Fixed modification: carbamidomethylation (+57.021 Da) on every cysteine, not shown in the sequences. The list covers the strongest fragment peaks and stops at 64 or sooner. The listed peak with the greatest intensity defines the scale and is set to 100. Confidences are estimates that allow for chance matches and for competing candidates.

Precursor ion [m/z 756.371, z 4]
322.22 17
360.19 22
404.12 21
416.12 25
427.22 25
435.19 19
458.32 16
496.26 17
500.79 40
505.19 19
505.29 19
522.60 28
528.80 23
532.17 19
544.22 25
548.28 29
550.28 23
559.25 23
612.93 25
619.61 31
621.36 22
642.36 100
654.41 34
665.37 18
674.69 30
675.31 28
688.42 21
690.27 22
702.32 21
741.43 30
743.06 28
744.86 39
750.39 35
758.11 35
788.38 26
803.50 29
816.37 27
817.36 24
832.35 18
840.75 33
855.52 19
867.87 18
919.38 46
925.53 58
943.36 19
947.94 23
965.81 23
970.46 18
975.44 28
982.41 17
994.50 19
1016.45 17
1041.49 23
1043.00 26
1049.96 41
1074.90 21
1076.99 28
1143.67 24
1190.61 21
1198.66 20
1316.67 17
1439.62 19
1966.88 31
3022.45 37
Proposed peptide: CNEVKEEDLFHSYTTIMALVHLGTSK (90%)
Mods: only the fixed ones
Formula: C132H208N34O43S2
Calculated mass: 3021.4576 Da
Protein: F-box only protein 22 (Fbxo22, Q78JE5)
Protein positions: 377-402
Protein's organism: Mus musculus
Residues the ladder does not order: C1-E3, K5-L9, F10-I16, A18-L19, L22-K26
Peak identities:
322.22 17 ?
360.19 22 ?
404.12 21 b3
416.12 25 ?
427.22 25 ?
435.19 19 ?
458.32 16 ?
496.26 17 ?
500.79 40 ?
505.19 19 ?
505.29 19 y5
522.60 28 ?
528.80 23 y10^2
532.17 19 ?
544.22 25 ?
548.28 29 ?
550.28 23 ?
559.25 23 b9^2
612.93 25 ?
619.61 31 ?
621.36 22 ?
642.36 100 y6
654.41 34 ?
665.37 18 ?
674.69 30 ?
675.31 28 ?
688.42 21 ?
690.27 22 ?
702.32 21 ?
741.43 30 y7
743.06 28 ?
744.86 39 ?
750.39 35 ?
758.11 35 ?
788.38 26 ?
803.50 29 ?
816.37 27 ?
817.36 24 b13-H2O^2
832.35 18 ?
840.75 33 y22^3
855.52 19 ?
867.87 18 b14-H2O^2
919.38 46 ?
925.53 58 y9
943.36 19 ?
947.94 23 ?
965.81 23 ?
970.46 18 ?
975.44 28 b16-NH3^2
982.41 17 ?
994.50 19 ?
1016.45 17 ?
1041.49 23 ?
1043.00 26 ?
1049.96 41 ?
1074.90 21 ?
1076.99 28 ?
1143.67 24 ?
1190.61 21 ?
1198.66 20 ?
1316.67 17 ?
1439.62 19 ?
1966.88 31 b16
3022.45 37 precursor

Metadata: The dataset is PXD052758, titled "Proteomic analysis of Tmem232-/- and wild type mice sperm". The analysed material came from Mus musculus. The sample: material: sperm from caudal epididymis; time: 8 weeks old; multiplexed genotypes: Tmem232 knockout and wild type. Proteolysis: trypsin. The experiment used timsTOF Pro as its mass spectrometer. Fragments with a clear isotope pattern were recalculated as singly charged ions.